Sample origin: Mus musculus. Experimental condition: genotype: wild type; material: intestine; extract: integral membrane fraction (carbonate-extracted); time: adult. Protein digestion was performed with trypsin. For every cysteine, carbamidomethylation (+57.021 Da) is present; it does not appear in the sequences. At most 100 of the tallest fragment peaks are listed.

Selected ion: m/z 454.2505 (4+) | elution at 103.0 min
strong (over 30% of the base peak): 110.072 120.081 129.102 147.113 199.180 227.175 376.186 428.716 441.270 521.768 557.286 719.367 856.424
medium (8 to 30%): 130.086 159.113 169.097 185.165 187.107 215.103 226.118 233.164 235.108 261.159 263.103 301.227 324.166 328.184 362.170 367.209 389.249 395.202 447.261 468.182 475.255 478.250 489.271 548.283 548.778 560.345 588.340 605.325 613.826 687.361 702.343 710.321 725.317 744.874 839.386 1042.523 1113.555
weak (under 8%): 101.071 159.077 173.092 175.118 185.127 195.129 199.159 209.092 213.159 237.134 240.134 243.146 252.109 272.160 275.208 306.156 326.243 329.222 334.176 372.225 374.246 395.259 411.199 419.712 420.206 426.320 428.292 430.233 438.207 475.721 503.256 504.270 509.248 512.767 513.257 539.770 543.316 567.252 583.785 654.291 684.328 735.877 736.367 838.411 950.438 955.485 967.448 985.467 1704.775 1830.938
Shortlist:
#1 LIVDFLASVHNTDNKK (prob. 0.99)
PTMs: none
Chemical formula: C81H132N22O25
Mass error: -0.3 ppm
Matched intensity: 83%
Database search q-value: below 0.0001
From protein: Monoacylglycerol lipase ABHD6 (Abhd6, Q8R2Y0)
Position in protein: 319-334
Stretches of unproven order: T12-D13
Peak labels: H immonium = 110.072, F immonium = 120.081, y1-H2O = 129.102, y1-NH3 = 130.086, y1 = 147.113, internal AS = 159.077, internal SV-CO = 159.113, internal SV-H2O = 169.097, internal LA = 185.127, internal IV-CO = 185.165, internal SV = 187.107, y3++ = 195.129, a2 = 199.180, internal IV = 213.159, internal VD = 215.103, b2 = 227.175, internal FL-CO = 233.164, internal DF-CO = 235.108, internal VH = 237.134, internal NK = 243.146, internal HN = 252.109, internal FL = 261.159, internal DF = 263.103, internal LAS = 272.160, y2 = 275.208, internal SVH-H2O = 306.156, internal SVH = 324.166, b3 = 326.243, internal IVD = 328.184, internal VDF = 362.170, y3-NH3 = 372.225, internal DFL = 376.186, y3 = 389.249, internal ASVH = 395.202, y7-H2O++ = 419.712, y7-NH3++ = 420.206, y7++ = 428.716, internal SVHN = 438.207, b4 = 441.270, internal HNTD = 468.182, internal IVDF = 475.255, y8++ = 478.250, y9-NH3++ = 513.257, y9++ = 521.768, y10-H2O++ = 548.283, y10++ = 557.286, a5 = 560.345, b5 = 588.340, y5 = 605.325, y11++ = 613.826, y12++ = 687.361, y6-NH3 = 702.343, y6 = 719.367, y13-NH3++ = 736.367, y13++ = 744.874, y7-H2O = 838.411, y7 = 856.424, y8 = 955.485, y9 = 1042.523, y10 = 1113.555